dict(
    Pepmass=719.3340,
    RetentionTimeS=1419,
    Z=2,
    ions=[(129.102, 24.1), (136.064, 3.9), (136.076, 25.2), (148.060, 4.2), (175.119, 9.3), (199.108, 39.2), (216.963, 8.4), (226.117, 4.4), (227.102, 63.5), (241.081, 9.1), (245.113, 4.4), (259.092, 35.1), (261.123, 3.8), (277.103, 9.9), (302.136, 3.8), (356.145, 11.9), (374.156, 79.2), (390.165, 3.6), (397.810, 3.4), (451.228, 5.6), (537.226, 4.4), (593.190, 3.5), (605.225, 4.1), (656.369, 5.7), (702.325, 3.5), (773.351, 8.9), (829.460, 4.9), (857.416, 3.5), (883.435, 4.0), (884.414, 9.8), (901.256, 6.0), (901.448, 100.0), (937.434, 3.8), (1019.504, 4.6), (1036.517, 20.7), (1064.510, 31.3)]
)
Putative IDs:
1. KGGRATGGTDYPEE, very likely, 90%
Modified residues: none
Molecular formula: C59H92N18O24
Calculated monoisotopic mass: 1436.6532 Da
Share of listed intensity explained: 79%
Backbone bonds with an ion: 4 of 13
Observed mass: 1436.653 Da
Identified fragments: 136.076 -> Imm-Y, 148.060 -> y1+, 199.108 -> int PE-CO, 226.117 -> b3-NH3+, 227.102 -> int PE, 259.092 -> y2-H2O+, 261.123 -> int YP, 277.103 -> y2+, 356.145 -> y3-H2O+, 374.156 -> y3+, 390.165 -> int YPE, 451.228 -> b10++, 883.435 -> b10-H2O+, 884.414 -> b10-NH3+, 901.448 -> b10+, 1036.517 -> a11+, 1064.510 -> b11+

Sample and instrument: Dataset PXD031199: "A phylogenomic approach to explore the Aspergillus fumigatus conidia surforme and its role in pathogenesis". Experimental condition: material: conidial surface peptides (trypsin shaving); medium: potato dextrose agar. enzyme=trypsin. Acquisition instrument: Q Exactive HF.